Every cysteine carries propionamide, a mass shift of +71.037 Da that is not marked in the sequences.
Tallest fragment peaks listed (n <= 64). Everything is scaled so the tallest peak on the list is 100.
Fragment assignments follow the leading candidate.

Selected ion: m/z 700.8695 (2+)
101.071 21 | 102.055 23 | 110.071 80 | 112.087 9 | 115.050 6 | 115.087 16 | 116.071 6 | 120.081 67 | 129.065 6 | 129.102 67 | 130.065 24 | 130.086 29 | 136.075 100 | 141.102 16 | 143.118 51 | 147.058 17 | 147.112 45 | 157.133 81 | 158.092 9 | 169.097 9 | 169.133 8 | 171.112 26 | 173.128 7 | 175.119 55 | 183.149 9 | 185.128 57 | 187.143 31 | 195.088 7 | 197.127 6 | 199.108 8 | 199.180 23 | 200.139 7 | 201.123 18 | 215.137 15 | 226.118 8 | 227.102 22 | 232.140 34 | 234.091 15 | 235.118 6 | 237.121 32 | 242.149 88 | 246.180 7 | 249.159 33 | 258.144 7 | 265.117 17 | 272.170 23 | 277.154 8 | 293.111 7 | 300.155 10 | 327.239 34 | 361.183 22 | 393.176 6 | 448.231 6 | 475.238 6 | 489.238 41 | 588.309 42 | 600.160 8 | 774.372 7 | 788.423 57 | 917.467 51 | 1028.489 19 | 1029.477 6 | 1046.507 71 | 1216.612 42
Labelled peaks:
ion	m/z
y1	175.119
y2	232.140
y3	361.183
y4	489.238
y5	588.309
y7	788.423
y8	917.467
y9	1046.507
y11	1216.612
b2	185.128
b3	242.149
y1-NH3	158.092
y9-H2O	1028.489
y9-NH3	1029.477
a2	157.133
GLE internal	300.155
imm(Q)	101.071
imm(E)	102.055
imm(R-NH3)	112.087
ID: ALGLEESLVQEGR
Confidence: 99%
Molecular formula: C59H101N17O22
Theoretical neutral mass: 1399.7307 Da
Error: -4.5 ppm
From protein: Microtubule-associated protein 1A (MAP1A, P78559)
Protein positions: 1620-1632
Order not shown by the fragments: A1-L2, S7-L8

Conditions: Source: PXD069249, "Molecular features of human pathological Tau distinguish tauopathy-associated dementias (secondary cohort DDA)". The sample is from Homo sapiens. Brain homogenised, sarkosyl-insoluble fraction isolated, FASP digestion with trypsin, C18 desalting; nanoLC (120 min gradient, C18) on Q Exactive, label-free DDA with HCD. Sample conditions: material: brain tissue, Brodmann area 39; extract: sarkosyl-insoluble fraction; clinical group: corticobasal degeneration. The proteins had been digested by trypsin. The fragmentation method was HCD, and the measurements were made on Q Exactive HF.